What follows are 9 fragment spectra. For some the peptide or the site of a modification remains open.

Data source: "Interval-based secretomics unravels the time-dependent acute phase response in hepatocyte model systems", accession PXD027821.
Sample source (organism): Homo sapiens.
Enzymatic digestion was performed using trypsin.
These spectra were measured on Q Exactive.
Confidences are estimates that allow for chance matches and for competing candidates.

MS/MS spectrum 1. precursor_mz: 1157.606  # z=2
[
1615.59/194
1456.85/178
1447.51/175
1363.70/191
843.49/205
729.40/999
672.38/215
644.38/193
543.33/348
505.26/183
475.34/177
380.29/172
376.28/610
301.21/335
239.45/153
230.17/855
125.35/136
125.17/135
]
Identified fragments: 729.40 (b5+), 230.17 (tag ion), 376.28 (y1+), 543.33 (b3+), 301.21 (b1+), 672.38 (b4+), 644.38 (a4+), 475.34 (y2+)
Candidates:
1) (tmt)-AIEEGIPAFTC(cam)EEYVK(tmt), probability 90%

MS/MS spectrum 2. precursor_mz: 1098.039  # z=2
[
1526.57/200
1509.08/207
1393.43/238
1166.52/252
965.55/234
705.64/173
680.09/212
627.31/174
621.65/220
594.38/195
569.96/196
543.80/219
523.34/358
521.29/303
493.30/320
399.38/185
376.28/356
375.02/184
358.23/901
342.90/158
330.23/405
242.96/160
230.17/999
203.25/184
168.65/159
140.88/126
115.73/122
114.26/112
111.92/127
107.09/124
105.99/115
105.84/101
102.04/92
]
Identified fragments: 230.17 (tag ion), 358.23 (b1+), 330.23 (a1+), 523.34 (y2+), 376.28 (y1+), 493.30 (a2+), 521.29 (b2+), 1166.52 (b8-CH4SO+), 965.55 (y6+), 594.38 (y3+)
Candidates:
1) (tmt)-QYM(ox)EGFNDELEAFK(tmt), probability 90%

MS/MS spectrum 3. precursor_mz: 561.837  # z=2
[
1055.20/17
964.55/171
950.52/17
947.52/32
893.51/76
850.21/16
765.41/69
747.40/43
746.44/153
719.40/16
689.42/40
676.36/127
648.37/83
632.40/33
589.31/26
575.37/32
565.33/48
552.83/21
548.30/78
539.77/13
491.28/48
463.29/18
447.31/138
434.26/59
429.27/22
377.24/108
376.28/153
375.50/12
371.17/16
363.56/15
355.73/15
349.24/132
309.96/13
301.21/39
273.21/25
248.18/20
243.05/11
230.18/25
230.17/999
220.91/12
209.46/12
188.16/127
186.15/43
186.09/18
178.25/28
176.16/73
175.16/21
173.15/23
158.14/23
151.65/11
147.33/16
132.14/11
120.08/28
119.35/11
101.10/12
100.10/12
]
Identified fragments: 230.17 (tag ion), 746.44 (y6+), 376.28 (y1+), 447.31 (y2+), 349.24 (a1+), 676.36 (b5+), 377.24 (b1+), 648.37 (a5+), 548.30 (b4+), 434.26 (b2+), 491.28 (b3+), 747.40 (b6+), 689.42 (y5+), 632.40 (y4+), 575.37 (y3+), 120.08 (Imm-F), 552.83 (precursor-H2O++), 463.29 (a3+)
Candidates:
1) (tmt)-FGGGQAK(tmt), probability 99%

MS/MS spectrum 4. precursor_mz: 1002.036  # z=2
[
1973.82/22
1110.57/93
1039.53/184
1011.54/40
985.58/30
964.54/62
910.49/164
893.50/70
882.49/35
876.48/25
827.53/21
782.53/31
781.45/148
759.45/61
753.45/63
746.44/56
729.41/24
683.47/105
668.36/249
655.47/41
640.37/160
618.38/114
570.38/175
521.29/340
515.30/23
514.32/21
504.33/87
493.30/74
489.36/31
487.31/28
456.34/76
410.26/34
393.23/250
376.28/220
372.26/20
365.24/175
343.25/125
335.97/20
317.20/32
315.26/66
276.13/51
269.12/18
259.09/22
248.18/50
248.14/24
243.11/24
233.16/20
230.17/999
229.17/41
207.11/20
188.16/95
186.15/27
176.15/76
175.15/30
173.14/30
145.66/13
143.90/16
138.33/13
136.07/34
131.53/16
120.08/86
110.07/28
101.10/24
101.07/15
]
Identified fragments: 230.17 (tag ion), 521.29 (b2+), 393.23 (b1+), 668.36 (b3+), 376.28 (y1+), 1039.53 (b6+), 365.24 (a1+), 910.49 (b5+), 640.37 (a3+), 781.45 (b4+), 618.38 (y3+), 1110.57 (b7+), 504.33 (y2+), 493.30 (a2+), 893.50 (y5+), 753.45 (a4+), 964.54 (y6+), 746.44 (y4+), 276.13 (internal-QF), 1011.54 (a6+), 882.49 (a5+), 487.31 (y2-NH3+), 876.48 (y5-NH3+), 243.11 (internal-QN), 729.41 (y4-NH3+), 248.14 (internal-QF-CO), 259.09 (internal-EE)
Candidates:
1) (tmt)-YQFIEEAFQNQK(tmt), probability 50%
2) (tmt)-YQFLEEAFQNQK(tmt), probability 50%

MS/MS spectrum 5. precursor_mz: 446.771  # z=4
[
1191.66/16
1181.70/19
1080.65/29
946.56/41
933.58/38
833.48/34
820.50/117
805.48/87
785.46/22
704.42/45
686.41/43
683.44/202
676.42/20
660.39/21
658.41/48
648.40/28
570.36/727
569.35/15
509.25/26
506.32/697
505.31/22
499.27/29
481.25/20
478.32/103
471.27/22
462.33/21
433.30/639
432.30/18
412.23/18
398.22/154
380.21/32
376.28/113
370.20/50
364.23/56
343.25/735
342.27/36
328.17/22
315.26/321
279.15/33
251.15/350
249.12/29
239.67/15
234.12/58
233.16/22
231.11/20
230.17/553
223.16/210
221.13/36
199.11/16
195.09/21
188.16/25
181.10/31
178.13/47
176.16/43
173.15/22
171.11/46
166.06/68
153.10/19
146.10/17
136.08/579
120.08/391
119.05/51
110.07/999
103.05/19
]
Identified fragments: 110.07 (Imm-H), 343.25 (b1+), 570.36 (y3+), 506.32 (b2+), 433.30 (y2+), 136.08 (Imm-Y), 230.17 (tag ion), 120.08 (Imm-F), 251.15 (internal-LH), 315.26 (a1+), 223.16 (internal-LH-CO), 683.44 (y4+), 398.22 (internal-FLH), 820.50 (y5+), 376.28 (y1+), 478.32 (a2+), 364.23 (internal-LHL), 171.11 (internal-PT-CO), 704.42 (b4+), 686.41 (b4-H2O+), 946.56 (b6-H2O+), 933.58 (y6+), 221.13 (internal-TF-CO), 833.48 (b5-H2O+), 181.10 (internal-PT-H2O), 1080.65 (y7+), 249.12 (internal-TF), 499.27 (internal-TFLH), 195.09 (internal-HG), 231.11 (internal-TF-H2O), 676.42 (a4+), 1181.70 (y8+), 199.11 (internal-PT)
Candidates:
1) (tmt)-IYPTFLHLHGK(tmt), probability 99%

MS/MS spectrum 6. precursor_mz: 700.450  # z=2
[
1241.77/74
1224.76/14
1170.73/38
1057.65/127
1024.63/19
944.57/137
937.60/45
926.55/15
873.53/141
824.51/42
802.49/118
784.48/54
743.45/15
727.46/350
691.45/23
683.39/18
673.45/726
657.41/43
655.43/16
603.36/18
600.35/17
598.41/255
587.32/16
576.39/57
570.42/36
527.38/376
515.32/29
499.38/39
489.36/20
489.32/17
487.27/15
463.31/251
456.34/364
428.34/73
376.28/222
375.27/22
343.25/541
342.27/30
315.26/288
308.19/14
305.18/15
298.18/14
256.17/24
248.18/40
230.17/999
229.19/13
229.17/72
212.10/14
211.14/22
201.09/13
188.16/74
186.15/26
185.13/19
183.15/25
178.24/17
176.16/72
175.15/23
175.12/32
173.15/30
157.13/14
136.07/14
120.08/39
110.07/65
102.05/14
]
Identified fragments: 230.17 (tag ion), 673.45 (y4+), 343.25 (b1+), 527.38 (b3+), 456.34 (b2+), 727.46 (b5+), 315.26 (a1+), 598.41 (b4+), 463.31 (y2+), 376.28 (y1+), 873.53 (y6+), 944.57 (y7+), 1057.65 (y8+), 802.49 (y5+), 428.34 (a2+), 576.39 (y3+), 784.48 (y5-H2O+), 937.60 (b7+), 824.51 (b6+), 499.38 (a3+), 570.42 (a4+), 183.15 (internal-PL-CO), 256.17 (internal-LAA), 691.45 (precursor-H2O++), 211.14 (internal-PL), 185.13 (internal-LA), 1024.63 (b8+), 655.43 (y4-H2O+), 926.55 (y7-H2O+), 298.18 (internal-PLS), 201.09 (internal-AE)
Candidates:
1) (tmt)-LLAAEPLSK(tmt), probability 99%

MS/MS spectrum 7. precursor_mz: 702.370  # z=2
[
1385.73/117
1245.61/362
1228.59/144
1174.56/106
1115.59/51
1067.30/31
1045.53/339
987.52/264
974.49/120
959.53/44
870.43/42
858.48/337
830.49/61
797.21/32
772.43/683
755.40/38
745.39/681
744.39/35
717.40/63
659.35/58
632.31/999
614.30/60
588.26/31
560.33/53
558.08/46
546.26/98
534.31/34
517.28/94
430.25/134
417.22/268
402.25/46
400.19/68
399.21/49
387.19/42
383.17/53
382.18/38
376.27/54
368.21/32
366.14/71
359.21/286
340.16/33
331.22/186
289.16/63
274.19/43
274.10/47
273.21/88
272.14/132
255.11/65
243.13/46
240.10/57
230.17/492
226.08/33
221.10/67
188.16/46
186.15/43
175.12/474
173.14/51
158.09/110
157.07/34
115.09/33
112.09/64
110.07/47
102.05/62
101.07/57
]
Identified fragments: 632.31 (b4+), 772.43 (y6+), 745.39 (b5+), 230.17 (tag ion), 175.12 (y1+), 1045.53 (y9+), 858.48 (b6+), 359.21 (b1+), 417.22 (y3+), 987.52 (b7+), 331.22 (a1+), 430.25 (b2+), 272.14 (y2-NH3+), 974.49 (y8+), 158.09 (y1-NH3+), 546.26 (y4+), 517.28 (b3+), 400.19 (y3-NH3+), 112.09 (Imm-R-NH3), 289.16 (y2+), 717.40 (a5+), 102.05 (Imm-E), 830.49 (a6+), 614.30 (b4-H2O+), 659.35 (y5+), 101.07 (Imm-Q), 1115.59 (b8+), 399.21 (y3-H2O+), 274.10 (internal-ASD), 243.13 (internal-LE), 402.25 (a2+), 959.53 (a7+), 387.19 (internal-ASDL), 870.43 (y7-NH3+), 755.40 (y6-NH3+)
Candidates:
1) (tmt)-EASDLLEQNR, probability 99%

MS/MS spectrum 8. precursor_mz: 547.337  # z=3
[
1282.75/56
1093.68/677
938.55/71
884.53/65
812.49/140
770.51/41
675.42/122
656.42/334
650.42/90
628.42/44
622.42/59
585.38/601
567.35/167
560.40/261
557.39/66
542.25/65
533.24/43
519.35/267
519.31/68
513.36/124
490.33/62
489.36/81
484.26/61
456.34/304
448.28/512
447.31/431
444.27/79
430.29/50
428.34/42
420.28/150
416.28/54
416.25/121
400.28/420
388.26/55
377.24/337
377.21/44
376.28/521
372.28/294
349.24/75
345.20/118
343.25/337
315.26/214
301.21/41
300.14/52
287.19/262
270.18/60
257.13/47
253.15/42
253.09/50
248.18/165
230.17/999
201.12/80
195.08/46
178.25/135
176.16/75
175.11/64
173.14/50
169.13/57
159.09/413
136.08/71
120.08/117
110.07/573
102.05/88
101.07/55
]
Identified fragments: 230.17 (tag ion), 110.07 (Imm-H), 376.28 (y1+), 159.09 (Imm-W), 343.25 (b1+), 560.40 (y3+), 315.26 (a1+), 567.35 (b3+), 489.36 (y2+), 484.26 (b6++), 430.29 (b2+), 377.21 (b4++)
Candidates:
1) (tmt)-LSHWVDIALK(tmt), probability 99%

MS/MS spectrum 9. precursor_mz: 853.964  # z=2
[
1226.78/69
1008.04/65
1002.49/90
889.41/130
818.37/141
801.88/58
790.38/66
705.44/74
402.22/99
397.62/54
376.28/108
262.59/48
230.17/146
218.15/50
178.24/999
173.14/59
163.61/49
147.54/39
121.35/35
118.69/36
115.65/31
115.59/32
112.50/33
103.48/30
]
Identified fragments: 230.17 (tag ion), 818.37 (b6+), 889.41 (b7+), 376.28 (y1+), 402.22 (b2+), 1002.49 (b8+), 705.44 (y4+), 790.38 (a6+)
Candidates:
1) (tmt)-GDSEAEALSEIK(tmt), probability 90%